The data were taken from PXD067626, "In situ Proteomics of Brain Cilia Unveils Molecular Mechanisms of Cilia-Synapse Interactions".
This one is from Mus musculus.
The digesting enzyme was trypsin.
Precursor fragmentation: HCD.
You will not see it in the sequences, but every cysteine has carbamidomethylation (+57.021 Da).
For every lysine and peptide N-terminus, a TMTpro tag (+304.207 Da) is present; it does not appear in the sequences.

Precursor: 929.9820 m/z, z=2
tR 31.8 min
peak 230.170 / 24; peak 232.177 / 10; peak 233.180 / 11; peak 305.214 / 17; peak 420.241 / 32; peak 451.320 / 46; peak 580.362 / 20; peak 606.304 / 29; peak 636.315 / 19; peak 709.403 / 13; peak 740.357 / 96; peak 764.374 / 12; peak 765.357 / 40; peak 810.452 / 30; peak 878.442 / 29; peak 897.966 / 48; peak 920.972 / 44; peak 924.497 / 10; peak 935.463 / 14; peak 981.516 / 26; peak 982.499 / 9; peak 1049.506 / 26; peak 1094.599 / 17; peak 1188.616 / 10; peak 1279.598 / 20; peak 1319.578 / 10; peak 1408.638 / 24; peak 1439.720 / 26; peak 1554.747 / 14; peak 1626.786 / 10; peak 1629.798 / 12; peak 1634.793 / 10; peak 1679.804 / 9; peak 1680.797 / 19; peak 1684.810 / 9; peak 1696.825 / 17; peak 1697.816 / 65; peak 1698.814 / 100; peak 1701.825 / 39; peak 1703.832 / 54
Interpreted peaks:
- 305.214: cleaved tag
- 420.241: b1
- 451.320: y1
- 580.362: y2
- 636.315: b3
- 709.403: y3
- 765.357: b4
- 810.452: y4
- 878.442: b5
- 920.972: p-H2O 2+
- 924.497: y5
- 935.463: b6
- 981.516: y6
- 1049.506: b7
- 1094.599: y7
- 1279.598: b9
- 1408.638: b10
- 1439.720: y10
ID: N[+0.9840]SEELGNTEEK
Posterior probability: 99%
Mods: deamidation on N1 | Monoisotopic mass: 1857.9453 Da | Precursor error: +2.2 ppm | Explained intensity: 42% | Cleavages seen: 9 of 10 | Protein match: Dual specificity calcium/calmodulin-dependent 3',5'-cyclic nucleotide phosphodiesterase 1A (Pde1a, Q61481) | Protein's organism: Mus musculus | Residues whose order the peaks leave open: S2-E3